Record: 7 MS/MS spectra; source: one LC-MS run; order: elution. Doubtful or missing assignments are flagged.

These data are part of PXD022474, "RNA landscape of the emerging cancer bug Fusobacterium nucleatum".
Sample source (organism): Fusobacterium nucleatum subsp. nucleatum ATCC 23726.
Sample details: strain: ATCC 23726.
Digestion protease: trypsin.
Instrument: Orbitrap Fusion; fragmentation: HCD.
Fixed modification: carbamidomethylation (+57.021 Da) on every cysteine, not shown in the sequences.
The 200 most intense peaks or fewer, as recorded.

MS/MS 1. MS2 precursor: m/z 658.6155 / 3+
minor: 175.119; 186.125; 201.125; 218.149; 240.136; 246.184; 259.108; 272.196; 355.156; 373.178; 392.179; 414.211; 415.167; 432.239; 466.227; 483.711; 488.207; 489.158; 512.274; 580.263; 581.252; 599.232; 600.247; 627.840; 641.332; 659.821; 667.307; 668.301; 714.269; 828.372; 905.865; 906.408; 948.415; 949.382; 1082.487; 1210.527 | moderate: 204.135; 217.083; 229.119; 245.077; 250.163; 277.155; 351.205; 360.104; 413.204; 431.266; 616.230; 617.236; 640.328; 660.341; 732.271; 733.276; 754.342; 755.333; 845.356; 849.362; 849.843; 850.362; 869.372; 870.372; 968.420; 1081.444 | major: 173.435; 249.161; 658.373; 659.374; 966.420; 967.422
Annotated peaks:
mz,ion
186.125,y2-H2O
201.125,internal LD-CO
204.135,y2
217.083,internal DE-CO
229.119,internal LD
245.077,internal DE
249.161,a2
250.163,a2 M+1
277.155,b2
351.205,y3
360.104,internal DED
392.179,b3
466.227,y4
483.711,y9^2+
580.263,y5
667.307,y6
754.342,y7
869.372,y8
870.372,y8 M+1
905.865,b16-NH3^2+
948.415,y9-H2O
949.382,y9-NH3
966.420,y9
967.422,y9 M+1
968.420,y9 M+2
1081.444,y10
Peptide: YLDEDEKDPN[Deamidated]SSNDFGK (confidence 0.85); YLDEDEKDPNSSN[Deamidated]DFGK (confidence 0.10)
Positional isomers that this scan does not fully resolve.
Mass error: +3.7 ppm; Bonds covered: 11 of 16; Protein's organism: Fusobacterium nucleatum; Neutral mass: 1972.825 Da; Residues the ladder does not order: Y1-L2, E4-K7, G16-K17

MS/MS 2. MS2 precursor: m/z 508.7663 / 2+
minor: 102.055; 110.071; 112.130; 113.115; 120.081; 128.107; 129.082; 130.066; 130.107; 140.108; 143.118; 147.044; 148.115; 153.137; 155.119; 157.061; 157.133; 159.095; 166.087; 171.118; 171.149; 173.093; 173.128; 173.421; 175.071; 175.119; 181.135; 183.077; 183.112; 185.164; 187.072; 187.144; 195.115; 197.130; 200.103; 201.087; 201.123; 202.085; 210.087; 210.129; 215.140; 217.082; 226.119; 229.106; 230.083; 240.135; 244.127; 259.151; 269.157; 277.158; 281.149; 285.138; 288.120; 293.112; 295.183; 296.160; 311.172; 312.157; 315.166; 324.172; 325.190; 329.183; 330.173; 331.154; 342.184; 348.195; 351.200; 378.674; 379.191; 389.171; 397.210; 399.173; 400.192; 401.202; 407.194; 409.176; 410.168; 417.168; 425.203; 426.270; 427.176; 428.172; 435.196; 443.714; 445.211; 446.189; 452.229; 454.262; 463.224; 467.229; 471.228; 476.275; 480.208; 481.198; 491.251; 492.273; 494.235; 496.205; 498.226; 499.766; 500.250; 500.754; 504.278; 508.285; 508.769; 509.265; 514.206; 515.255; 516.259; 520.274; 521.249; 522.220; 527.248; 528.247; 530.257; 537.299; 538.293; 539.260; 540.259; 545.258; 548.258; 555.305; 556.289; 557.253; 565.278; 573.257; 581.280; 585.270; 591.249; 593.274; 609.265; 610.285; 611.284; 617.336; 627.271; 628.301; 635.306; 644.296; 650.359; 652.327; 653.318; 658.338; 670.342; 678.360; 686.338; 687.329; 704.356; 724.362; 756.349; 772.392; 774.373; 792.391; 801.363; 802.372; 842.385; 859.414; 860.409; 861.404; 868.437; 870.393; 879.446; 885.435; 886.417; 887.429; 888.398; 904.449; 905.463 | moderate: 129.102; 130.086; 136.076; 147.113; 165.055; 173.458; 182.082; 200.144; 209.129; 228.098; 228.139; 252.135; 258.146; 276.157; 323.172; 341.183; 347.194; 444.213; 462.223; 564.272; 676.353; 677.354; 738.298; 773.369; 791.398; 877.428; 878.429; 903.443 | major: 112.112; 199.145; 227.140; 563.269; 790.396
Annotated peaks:
mz,ion
102.055,imm E
112.112,a1
113.115,a1 M+1
129.102,y1-H2O
130.086,y1-NH3
130.107,y1-H2O M+1
140.108,b1
147.113,y1
148.115,y1 M+1
173.093,internal AE-CO
183.077,internal AE-H2O
187.072,internal DA
187.144,internal LT-CO
197.130,internal LT-H2O
199.145,a2
201.087,internal AE
209.129,b2-H2O
215.140,internal LT
217.082,internal TD
227.140,b2
258.146,y2-H2O
259.151,y2-H2O M+1
276.157,y2
277.158,y2 M+1
288.120,internal TDA
315.166,internal SNL
323.172,b3-H2O
329.183,y3-H2O
341.183,b3
342.184,b3 M+1
347.194,y3
348.195,y3 M+1
401.202,internal LTDA
426.270,a4
444.213,y4-H2O
454.262,b4
462.223,y4
463.224,y4 M+1
499.766,p-H2O^2+
500.250,p-NH3^2+
500.754,p-NH3^2+ M+1
508.769,p^2+
538.293,b5-NH3
545.258,y5-H2O
563.269,y5
564.272,y5 M+1
565.278,y5 M+2
652.327,b6-H2O
653.318,b6-NH3
658.338,y6-H2O
670.342,b6
676.353,y6
677.354,y6 M+1
678.360,y6 M+2
772.392,y7-H2O
773.369,y7-NH3
774.373,y7-NH3 M+1
790.396,y7
791.398,y7 M+1
859.414,y8-H2O
860.409,y8-NH3
861.404,y8-NH3 M+1
877.428,y8
878.429,y8 M+1
Peptide: [Delta:H(2)C(2)]-ISNLTDAEK (confidence 0.70)
Neutral mass: 1015.518 Da

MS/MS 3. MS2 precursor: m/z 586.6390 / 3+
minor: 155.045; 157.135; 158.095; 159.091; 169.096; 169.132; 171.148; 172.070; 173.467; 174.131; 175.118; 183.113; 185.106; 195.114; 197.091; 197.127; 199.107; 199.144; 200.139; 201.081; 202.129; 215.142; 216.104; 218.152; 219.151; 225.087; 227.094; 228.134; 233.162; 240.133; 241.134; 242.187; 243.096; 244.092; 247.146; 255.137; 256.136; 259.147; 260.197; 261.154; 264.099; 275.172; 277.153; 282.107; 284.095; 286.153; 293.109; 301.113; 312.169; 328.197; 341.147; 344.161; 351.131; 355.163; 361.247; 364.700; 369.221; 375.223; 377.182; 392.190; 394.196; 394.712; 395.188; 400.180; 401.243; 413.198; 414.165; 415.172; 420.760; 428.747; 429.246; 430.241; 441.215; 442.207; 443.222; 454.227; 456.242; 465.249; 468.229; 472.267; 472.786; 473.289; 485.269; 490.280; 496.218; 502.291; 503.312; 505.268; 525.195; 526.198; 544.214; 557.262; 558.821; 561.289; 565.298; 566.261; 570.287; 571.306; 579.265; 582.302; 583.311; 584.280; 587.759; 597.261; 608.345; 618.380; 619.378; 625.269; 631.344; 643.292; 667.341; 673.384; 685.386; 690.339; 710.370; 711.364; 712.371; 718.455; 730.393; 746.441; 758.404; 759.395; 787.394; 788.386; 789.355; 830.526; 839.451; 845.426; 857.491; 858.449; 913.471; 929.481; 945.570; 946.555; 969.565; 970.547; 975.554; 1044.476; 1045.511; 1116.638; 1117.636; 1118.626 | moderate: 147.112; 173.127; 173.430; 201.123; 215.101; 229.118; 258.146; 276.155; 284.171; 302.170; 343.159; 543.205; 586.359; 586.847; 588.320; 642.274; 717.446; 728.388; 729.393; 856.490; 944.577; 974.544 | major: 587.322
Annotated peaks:
mz,ion
147.112,y1
215.101,a2
216.104,a2 M+1
225.087,b2-H2O
243.096,b2
258.146,y2-NH3
259.147,y2-NH3 M+1
275.172,y2
282.107,b3-H2O
301.113,internal GNE
341.147,internal PEN
343.159,internal NEV
344.161,internal NEV M+1
364.700,y6^2+
400.180,internal GNEV
414.165,b4
428.747,y7^2+
429.246,y7^2+ M+1
454.227,internal PENL
485.269,y4-NH3
502.291,y4
525.195,b5-H2O
543.205,b5
558.821,y9^2+
608.345,y10^2+
631.344,y5
642.274,b6
710.370,y6-H2O
711.364,y6-NH3
712.371,y6-NH3 M+1
728.388,y6
729.393,y6 M+1
730.393,y6 M+2
758.404,y13^2+
789.355,b7
839.451,y7-NH3
856.490,y7
857.491,y7 M+1
969.565,y8
1116.638,y9
1117.636,y9 M+1
Peptide: [Delta:H(2)C(2)]-ESGNEVFIKPENLQK (confidence 0.90)
Mass error: -2.5 ppm; Bonds covered: 11 of 14; Protein's organism: Fusobacterium nucleatum; Neutral mass: 1756.895 Da; Residues the ladder does not order: E1-S2, G3-N4, N12-L13

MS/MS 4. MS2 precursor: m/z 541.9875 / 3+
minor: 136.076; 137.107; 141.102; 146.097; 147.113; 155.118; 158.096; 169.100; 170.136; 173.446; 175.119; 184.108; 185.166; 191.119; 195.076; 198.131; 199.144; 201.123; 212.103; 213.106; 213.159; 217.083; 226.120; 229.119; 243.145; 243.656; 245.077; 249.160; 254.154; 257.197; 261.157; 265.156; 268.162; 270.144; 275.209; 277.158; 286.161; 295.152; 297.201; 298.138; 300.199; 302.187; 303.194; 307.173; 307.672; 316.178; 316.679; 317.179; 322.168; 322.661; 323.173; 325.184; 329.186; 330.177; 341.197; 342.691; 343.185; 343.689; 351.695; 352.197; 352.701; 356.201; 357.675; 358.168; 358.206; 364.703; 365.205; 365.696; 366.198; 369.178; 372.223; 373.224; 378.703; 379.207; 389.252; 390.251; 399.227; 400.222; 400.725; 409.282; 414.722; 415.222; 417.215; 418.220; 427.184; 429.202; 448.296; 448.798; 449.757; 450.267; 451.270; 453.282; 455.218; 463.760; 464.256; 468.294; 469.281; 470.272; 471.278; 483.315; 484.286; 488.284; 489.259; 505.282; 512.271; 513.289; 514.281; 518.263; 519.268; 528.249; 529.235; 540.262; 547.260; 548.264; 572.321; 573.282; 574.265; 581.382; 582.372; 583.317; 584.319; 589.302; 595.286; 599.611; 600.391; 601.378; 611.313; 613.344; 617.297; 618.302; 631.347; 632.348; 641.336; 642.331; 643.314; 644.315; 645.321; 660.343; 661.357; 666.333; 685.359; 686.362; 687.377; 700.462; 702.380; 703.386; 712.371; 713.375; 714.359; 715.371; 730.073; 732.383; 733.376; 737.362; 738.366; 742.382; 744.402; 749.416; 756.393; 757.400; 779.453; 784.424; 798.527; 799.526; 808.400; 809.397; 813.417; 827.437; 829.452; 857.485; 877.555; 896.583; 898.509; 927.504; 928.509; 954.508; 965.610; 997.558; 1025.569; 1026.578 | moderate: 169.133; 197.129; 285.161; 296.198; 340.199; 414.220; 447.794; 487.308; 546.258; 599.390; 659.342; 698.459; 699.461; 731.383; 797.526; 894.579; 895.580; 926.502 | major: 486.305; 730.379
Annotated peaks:
mz,ion
146.097,a1
147.113,y1
169.133,internal PV-CO
170.136,internal PV-CO M+1
184.108,internal PN-CO
185.166,internal VI-CO
197.129,internal PV
198.131,internal PV M+1
199.144,internal VV
212.103,internal PN
213.106,internal PN M+1
213.159,internal VI
217.083,internal DE-CO
243.145,internal NK
243.656,y4^2+
245.077,internal DE
257.197,y2-H2O
275.209,y2
285.161,b2-NH3
286.161,b2-NH3 M+1
296.198,internal PVV
297.201,internal PVV M+1
300.199,y5^2+
302.187,b2
303.194,b2 M+1
330.177,b5^2+
340.199,internal PNK
365.696,b6^2+
366.198,b6^2+ M+1
372.223,y3-NH3
389.252,y3
409.282,internal PVVI
414.220,b7^2+
414.722,b7^2+ M+1
415.222,b7^2+ M+2
417.215,b3
418.220,b3 M+1
429.202,internal DEIA
447.794,y8^2+
448.296,y8^2+ M+1
448.798,y8^2+ M+2
453.282,internal IPNK
468.294,y4-H2O
469.281,y4-NH3
483.315,y9^2+
486.305,y4
487.308,y4 M+1
513.289,b9^2+
518.263,a4
519.268,a4 M+1
528.249,b4-H2O
529.235,b4-NH3
546.258,b4
547.260,b4 M+1
548.264,b4 M+2
599.390,y5
600.391,y5 M+1
631.347,a5
632.348,a5 M+1
641.336,b5-H2O
659.342,b5
660.343,b5 M+1
698.459,y6
699.461,y6 M+1
700.462,y6 M+2
702.380,a6
703.386,a6 M+1
712.371,b6-H2O
713.375,b6-H2O M+1
730.379,b6
731.383,b6 M+1
732.383,b6 M+2
797.526,y7
798.527,y7 M+1
799.526,y7 M+2
827.437,b7
877.555,y8-NH3
894.579,y8
895.580,y8 M+1
896.583,y8 M+2
898.509,a8
926.502,b8
927.504,b8 M+1
928.509,b8 M+2
965.610,y9
1025.569,b9
1026.578,b9 M+1
Peptide: [Delta:H(2)C(2)]-FKDEIAPVVIPNKK (confidence 0.90)
Mass error: +0.7 ppm; Bonds covered: 12 of 13; Protein's organism: Fusobacterium nucleatum; Neutral mass: 1622.941 Da; Residues the ladder does not order: F1-K2

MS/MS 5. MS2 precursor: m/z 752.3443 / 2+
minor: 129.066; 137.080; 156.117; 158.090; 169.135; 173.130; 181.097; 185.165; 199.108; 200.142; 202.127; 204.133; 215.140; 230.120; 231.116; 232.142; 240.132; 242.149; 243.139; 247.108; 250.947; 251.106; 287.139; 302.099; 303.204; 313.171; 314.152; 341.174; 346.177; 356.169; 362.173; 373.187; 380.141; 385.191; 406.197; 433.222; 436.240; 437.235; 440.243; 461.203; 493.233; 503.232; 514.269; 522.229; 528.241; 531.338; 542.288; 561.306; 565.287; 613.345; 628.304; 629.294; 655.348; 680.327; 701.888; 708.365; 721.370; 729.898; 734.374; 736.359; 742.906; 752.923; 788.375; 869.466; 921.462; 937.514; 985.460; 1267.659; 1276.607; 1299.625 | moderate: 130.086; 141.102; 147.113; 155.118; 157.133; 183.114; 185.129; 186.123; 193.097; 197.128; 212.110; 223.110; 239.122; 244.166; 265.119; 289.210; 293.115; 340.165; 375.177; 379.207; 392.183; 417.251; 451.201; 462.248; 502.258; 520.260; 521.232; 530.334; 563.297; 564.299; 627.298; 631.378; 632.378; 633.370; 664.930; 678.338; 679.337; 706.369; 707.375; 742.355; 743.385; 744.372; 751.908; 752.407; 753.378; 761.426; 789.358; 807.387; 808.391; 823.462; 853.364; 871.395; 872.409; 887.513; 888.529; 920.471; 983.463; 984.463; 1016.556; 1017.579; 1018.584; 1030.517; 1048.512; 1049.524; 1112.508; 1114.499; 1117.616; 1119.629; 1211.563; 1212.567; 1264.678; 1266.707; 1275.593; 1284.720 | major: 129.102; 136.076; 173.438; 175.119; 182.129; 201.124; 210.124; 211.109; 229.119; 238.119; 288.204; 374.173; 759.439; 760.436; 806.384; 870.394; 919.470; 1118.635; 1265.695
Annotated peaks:
mz,ion
136.076,imm Y
137.080,imm Y M+1
158.090,y1-NH3
175.119,y1
201.124,a2
202.127,a2 M+1
211.109,b2-H2O
212.110,b2-H2O M+1
229.119,b2
230.120,b2 M+1
232.142,y2
374.173,b3-H2O
375.177,b3-H2O M+1
379.207,y3
392.183,b3
406.197,internal YEI
462.248,y4-CH4SO
493.233,a4
521.232,b4
563.297,y5-CH4SO
564.299,y5-CH4SO M+1
627.298,y5
628.304,y5 M+1
629.294,y10-H2O^2+
744.372,b6-H2O
806.384,y7-CH4SO
807.387,y7-CH4SO M+1
808.391,y7-CH4SO M+2
853.364,y7-NH3
870.394,y7
871.395,y7 M+1
919.470,y8-CH4SO
920.471,y8-CH4SO M+1
983.463,y8
984.463,y8 M+1
985.460,y8 M+2
1048.512,y9-CH4SO
1049.524,y9-CH4SO M+1
1112.508,y9
1275.593,y10
1276.607,y10 M+1
Peptide: [Acetyl]-VSYEIQDTM[Oxidation]FGR (confidence 0.85)
Mass error: +1.9 ppm; Bonds covered: 8 of 11; Protein's organism: Fusobacterium nucleatum; Neutral mass: 1502.674 Da; Residues the ladder does not order: V1-S2, Q6-D7, T8-M9

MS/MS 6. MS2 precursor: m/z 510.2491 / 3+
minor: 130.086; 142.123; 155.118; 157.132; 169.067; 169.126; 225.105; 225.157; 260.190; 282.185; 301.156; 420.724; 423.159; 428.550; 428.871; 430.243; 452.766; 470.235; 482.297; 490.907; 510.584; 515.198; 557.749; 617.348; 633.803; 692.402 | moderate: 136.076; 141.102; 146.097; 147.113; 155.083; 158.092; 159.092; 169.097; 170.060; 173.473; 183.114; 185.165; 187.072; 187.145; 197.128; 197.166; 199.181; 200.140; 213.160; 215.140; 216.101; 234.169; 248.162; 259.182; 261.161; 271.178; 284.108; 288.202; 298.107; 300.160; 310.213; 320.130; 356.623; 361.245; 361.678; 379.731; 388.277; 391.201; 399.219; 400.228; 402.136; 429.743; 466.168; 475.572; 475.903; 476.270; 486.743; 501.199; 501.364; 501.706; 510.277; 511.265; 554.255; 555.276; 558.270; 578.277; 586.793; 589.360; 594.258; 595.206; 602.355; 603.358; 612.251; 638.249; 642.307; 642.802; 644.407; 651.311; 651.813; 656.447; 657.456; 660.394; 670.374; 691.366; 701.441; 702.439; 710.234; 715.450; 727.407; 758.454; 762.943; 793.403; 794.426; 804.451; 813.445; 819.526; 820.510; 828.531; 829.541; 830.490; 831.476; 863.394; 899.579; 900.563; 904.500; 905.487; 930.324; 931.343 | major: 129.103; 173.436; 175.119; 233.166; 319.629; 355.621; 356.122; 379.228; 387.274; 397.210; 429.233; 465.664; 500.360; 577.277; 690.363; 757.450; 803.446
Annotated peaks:
mz,ion
136.076,imm Y
158.092,y1-NH3
175.119,y1
200.140,a2
271.178,y2-NH3
288.202,y2
387.274,y3
388.277,y3 M+1
500.360,y4
501.364,y4 M+1
586.793,y10^2+
595.206,b5
642.307,y11-H2O^2+
651.311,y11^2+
651.813,y11^2+ M+1
656.447,y6
657.456,y6 M+1
710.234,b6
819.526,y7
930.324,b8
Peptide: NIEAEDYGVIVIR and a calcium ion in place of two protons (+37.947 Da), position not fixed by the fragments (confidence 0.90)
Protein's organism: Fusobacterium nucleatum; Neutral mass: 1527.725 Da

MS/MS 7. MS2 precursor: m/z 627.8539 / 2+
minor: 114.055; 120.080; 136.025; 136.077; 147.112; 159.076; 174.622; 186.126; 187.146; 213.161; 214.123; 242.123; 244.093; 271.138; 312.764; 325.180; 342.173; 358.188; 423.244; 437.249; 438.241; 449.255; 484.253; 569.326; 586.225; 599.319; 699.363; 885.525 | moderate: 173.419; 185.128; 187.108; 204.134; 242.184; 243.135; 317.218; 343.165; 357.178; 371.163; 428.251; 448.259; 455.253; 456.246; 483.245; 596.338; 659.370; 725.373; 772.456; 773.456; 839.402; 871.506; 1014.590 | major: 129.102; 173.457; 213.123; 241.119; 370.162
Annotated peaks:
mz,ion
186.126,y2-H2O
187.108,y2-NH3
204.134,y2
213.123,a2
213.161,internal VL
241.119,b2
242.123,b2 M+1
243.135,internal EI
244.093,internal EN
317.218,y3
357.178,internal IEN
370.162,b3
371.163,b3 M+1
455.253,a4
456.246,internal IENV
483.245,b4
484.253,b4 M+1
596.338,b5
659.370,y6
725.373,b6
772.456,y7
773.456,y7 M+1
839.402,b7
885.525,y8
1014.590,y9
Peptide: [Delta:H(2)C(2)]-VDEIIENVLKG (confidence 0.90)
Mass error: +5.2 ppm; Bonds covered: 8 of 10; Protein's organism: Fusobacterium nucleatum; Neutral mass: 1253.693 Da; Residues the ladder does not order: V1-D2, K10-G11